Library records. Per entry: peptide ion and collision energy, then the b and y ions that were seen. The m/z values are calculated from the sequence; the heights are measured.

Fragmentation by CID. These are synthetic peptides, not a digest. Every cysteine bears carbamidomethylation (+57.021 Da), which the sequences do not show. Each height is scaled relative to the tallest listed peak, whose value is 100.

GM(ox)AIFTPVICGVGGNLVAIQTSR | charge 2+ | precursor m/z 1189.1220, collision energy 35
363.199 : 4 (y3); 389.185 : 3 (b4); 491.257 : 31 (y4); 536.254 : 4 (b5); 604.341 : 20 (y5); 637.301 : 15 (b6); 675.378 : 61 (y6); 716.372 : 2 (y14++); 734.354 : 1 (b7); 772.914 : 1 (y15++);
774.447 : 19 (y7); 833.423 : 7 (b8); 870.975 : 19 (y17++); 887.531 : 11 (y8); 921.499 : 16 (y18++); 946.507 : 15 (b9); 995.033 : 6 (y19++); 1001.574 : 10 (y9); 1051.575 : 4 (y20++); 1058.595 : 27 (y10);
1087.094 : 2 (y21++); 1106.537 : 12 (b10); 1115.617 : 81 (y11); 1160.611 : 3 (y22++); 1163.559 : 5 (b11); 1214.685 : 10 (y12); 1262.627 : 18 (b12); 1271.707 : 41 (y13); 1319.649 : 6 (b13); 1376.670 : 3 (b14);
1431.737 : 63 (y14); 1490.713 : 3 (b15); 1544.821 : 35 (y15); 1603.797 : 6 (b16); 1643.890 : 4 (y16); 1702.865 : 17 (b17); 1740.943 : 100 (y17); 1773.903 : 6 (b18); 1841.990 : 28 (y18); 1886.987 : 13 (b19);
1989.059 : 12 (y19)

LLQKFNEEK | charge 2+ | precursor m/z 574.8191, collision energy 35
227.175 : 21 (b2); 242.168 : 5 (b4++); 276.155 : 44 (y2); 355.234 : 21 (b3); 405.198 : 5 (y3); 461.735 : 55 (y7++); 483.329 : 8 (b4); 501.766 : 5 (b8++); 518.277 : 87 (y8++); 519.241 : 29 (y4);
630.397 : 19 (b5); 666.309 : 100 (y5); 744.440 : 8 (b6); 794.404 : 100 (y6); 873.483 : 89 (b7); 922.463 : 92 (y7); 1002.525 : 31 (b8); 1035.547 : 6 (y8)

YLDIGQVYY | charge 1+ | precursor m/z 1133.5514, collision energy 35
392.182 : 5 (b3); 505.266 : 3 (b4); 562.287 : 3 (b5); 572.271 : 3 (y4); 629.293 : 7 (y5); 690.346 : 19 (b6); 742.377 : 8 (y6); 789.414 : 100 (b7); 857.404 : 7 (y7); 952.477 : 90 (b8)

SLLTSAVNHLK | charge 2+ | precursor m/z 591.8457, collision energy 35
201.123 : 15 (b2); 260.197 : 6 (y2); 314.207 : 12 (b3); 341.206 : 4 (y6++); 384.722 : 6 (y7++); 397.256 : 13 (y3); 415.255 : 13 (b4); 435.246 : 14 (y8++); 462.251 : 10 (b9++); 491.788 : 79 (y9++);
502.287 : 6 (b5); 511.299 : 31 (y4); 518.793 : 10 (b10++); 548.330 : 30 (y10++); 573.324 : 100 (b6); 610.367 : 29 (y5); 672.393 : 10 (b7); 681.404 : 44 (y6); 768.436 : 67 (y7); 786.436 : 11 (b8);
869.484 : 80 (y8); 923.495 : 15 (b9); 982.568 : 28 (y9); 1036.579 : 20 (b10)

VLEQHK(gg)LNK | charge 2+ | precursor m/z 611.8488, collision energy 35
213.160 : 11 (b2); 261.156 : 30 (y2); 342.202 : 16 (b3); 374.240 : 21 (y3); 377.222 : 40 (y5++); 425.233 : 5 (b6++); 441.251 : 2 (y6++); 470.261 : 4 (b4); 481.775 : 4 (b7++); 505.773 : 100 (y7++);
538.796 : 42 (b8++); 562.315 : 78 (y8++); 607.320 : 6 (b5); 616.378 : 25 (y4); 753.437 : 87 (y5); 849.458 : 29 (b6); 881.495 : 50 (y6); 962.542 : 61 (b7); 1010.538 : 78 (y7); 1076.585 : 39 (b8)

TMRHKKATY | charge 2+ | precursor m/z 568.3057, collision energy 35
182.081 : 4 (y1); 283.129 : 15 (y2); 327.679 : 8 (b5++); 354.166 : 5 (y3); 374.211 : 2 (y6++); 389.197 : 11 (b3); 391.726 : 22 (b6++); 427.245 : 44 (b7++); 452.262 : 2 (y7++); 477.769 : 100 (b8++);
482.261 : 28 (y4); 517.782 : 2 (y8++); 526.255 : 13 (b4); 610.356 : 9 (y5); 654.350 : 39 (b5); 747.415 : 7 (y6); 782.445 : 31 (b6); 853.482 : 16 (b7); 903.516 : 4 (y7)

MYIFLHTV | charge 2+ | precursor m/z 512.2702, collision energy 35
219.134 : 6 (y2); 235.142 : 2 (y4++); 295.111 : 59 (b2); 356.193 : 12 (y3); 365.218 : 3 (y6++); 403.207 : 5 (b6++); 408.195 : 30 (b3); 446.750 : 42 (y7++); 453.731 : 91 (b7++); 469.277 : 20 (y4);
555.264 : 6 (b4); 616.345 : 53 (y5); 668.348 : 3 (b5); 729.429 : 100 (y6); 805.407 : 8 (b6); 892.493 : 15 (y7); 906.454 : 9 (b7)

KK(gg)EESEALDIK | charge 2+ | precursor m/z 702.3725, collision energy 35
260.197 : 39 (y2); 358.682 : 2 (b5++); 371.240 : 11 (b2); 375.224 : 11 (y3); 458.722 : 8 (b7++); 488.308 : 5 (y4); 500.283 : 5 (b3); 515.264 : 7 (b8++); 559.345 : 15 (y5); 572.778 : 29 (b9++);
629.325 : 26 (b4); 638.325 : 58 (y10++); 688.388 : 3 (y6); 716.357 : 2 (b5); 775.420 : 13 (y7); 845.400 : 16 (b6); 904.462 : 11 (y8); 916.437 : 9 (b7); 1029.521 : 15 (b8); 1033.505 : 28 (y9);
1144.548 : 100 (b9); 1257.632 : 27 (b10); 1275.643 : 19 (y10)

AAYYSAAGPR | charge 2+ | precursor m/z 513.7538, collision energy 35
175.119 : 1 (y1); 272.172 : 11 (y2); 306.145 : 20 (b3); 329.193 : 65 (y3); 400.230 : 33 (y4); 442.717 : 100 (y8++); 469.208 : 22 (b4); 471.267 : 25 (y5); 478.235 : 7 (y9++); 556.240 : 14 (b5);
558.299 : 73 (y6); 627.277 : 18 (b6); 698.314 : 36 (b7); 721.363 : 61 (y7); 755.336 : 9 (b8); 852.389 : 2 (b9); 884.426 : 32 (y8)

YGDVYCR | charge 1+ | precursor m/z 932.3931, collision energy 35
335.150 : 1 (y2); 336.119 : 3 (b3); 435.187 : 1 (b4); 498.213 : 4 (y3); 597.281 : 100 (y4); 598.251 : 6 (b5); 712.308 : 6 (y5); 758.281 : 2 (b6)

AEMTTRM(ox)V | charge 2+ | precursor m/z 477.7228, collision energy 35
201.087 : 56 (b2); 265.122 : 27 (y2); 332.127 : 18 (b3); 345.666 : 3 (b6++); 377.683 : 67 (y6++); 419.183 : 90 (b7++); 421.223 : 30 (y3); 433.175 : 20 (b4); 442.204 : 6 (y7++); 522.270 : 35 (y4);
534.223 : 5 (b5); 623.318 : 71 (y5); 690.324 : 43 (b6); 754.359 : 100 (y6); 837.359 : 6 (b7)

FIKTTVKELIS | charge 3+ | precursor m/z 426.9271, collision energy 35
261.160 : 1 (b2); 409.760 : 2 (b7++); 509.811 : 1 (y9++); 530.824 : 10 (b9++); 587.366 : 100 (b10++); 589.356 : 3 (y5); 690.419 : 3 (b6)

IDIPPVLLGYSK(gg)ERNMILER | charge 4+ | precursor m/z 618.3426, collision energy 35
229.118 : 2 (b2); 342.202 : 2 (b3); 530.782 : 1 (y8++); 574.970 : 2 (y13+++); 635.376 : 1 (b6); 678.038 : 9 (y16+++); 695.367 : 2 (y10++); 710.389 : 100 (y17+++); 748.460 : 44 (b7); 776.899 : 2 (y11++);
786.426 : 2 (y19+++); 805.409 : 5 (y12++); 861.544 : 2 (b8); 918.566 : 1 (b9); 1016.554 : 3 (y16++)